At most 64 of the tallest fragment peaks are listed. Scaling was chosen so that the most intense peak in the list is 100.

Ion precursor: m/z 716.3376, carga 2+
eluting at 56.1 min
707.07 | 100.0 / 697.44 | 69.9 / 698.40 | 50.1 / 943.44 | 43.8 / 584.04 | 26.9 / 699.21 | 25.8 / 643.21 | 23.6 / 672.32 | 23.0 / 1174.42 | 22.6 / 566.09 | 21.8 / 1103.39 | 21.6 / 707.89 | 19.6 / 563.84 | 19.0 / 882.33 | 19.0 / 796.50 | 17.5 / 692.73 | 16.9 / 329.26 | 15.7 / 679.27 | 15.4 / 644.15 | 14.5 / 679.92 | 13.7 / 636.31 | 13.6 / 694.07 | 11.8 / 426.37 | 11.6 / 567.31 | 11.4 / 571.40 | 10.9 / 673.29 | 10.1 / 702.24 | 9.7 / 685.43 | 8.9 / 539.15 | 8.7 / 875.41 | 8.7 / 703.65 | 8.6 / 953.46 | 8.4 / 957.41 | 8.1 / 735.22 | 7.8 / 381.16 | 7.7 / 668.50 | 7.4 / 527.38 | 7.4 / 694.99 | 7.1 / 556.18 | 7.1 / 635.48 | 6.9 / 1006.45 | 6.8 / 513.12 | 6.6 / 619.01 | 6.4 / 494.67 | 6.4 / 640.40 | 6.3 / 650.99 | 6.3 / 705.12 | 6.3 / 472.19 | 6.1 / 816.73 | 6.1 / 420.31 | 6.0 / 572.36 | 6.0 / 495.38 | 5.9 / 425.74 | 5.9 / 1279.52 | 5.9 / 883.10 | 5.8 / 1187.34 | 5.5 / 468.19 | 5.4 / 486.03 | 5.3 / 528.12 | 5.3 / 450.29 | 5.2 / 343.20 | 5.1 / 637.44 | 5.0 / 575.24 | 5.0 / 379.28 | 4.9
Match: C[Carbamidomethyl]PAC[Carbamidomethyl]FVGTITGDK[Label:13C(6)]
Chance of being right: 99%
Next best: none in contention
Mass error: -1.6 ppm
Bonds covered: 9 of 12
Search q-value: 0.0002
Protein match: Phosphoribosylformylglycinamidine synthase (Pfas, Q5SUR0)
Taxon: Mus musculus
Measured neutral mass: 1430.661 Da
Order taken from the database: C1-P2, T10-D12
Identified fragments: 329.26 (b3) | 426.37 (y4) | 539.15 (y5) | 636.31 (b5) | 637.44 (b5 iso1) | 640.40 (y6) | 697.44 (y7) | 707.07 (p-H2O++) | 735.22 (b6) | 796.50 (y8) | 875.41 (b8-H2O) | 943.44 (y9) | 1006.45 (b9) | 1103.39 (y10) | 1174.42 (y11) | 1279.52 (b12)

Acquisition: Source species: Mus musculus. Experimental condition: strain: TtT/GF; material: cultured cells; silac mix: vehicle (light) and TGFβ (heavy); fraction: fraction 8. Proteins were digested with trypsin. MS/MS acquired on LTQ Orbitrap. Fragment m/z values are accurate only to about 0.5.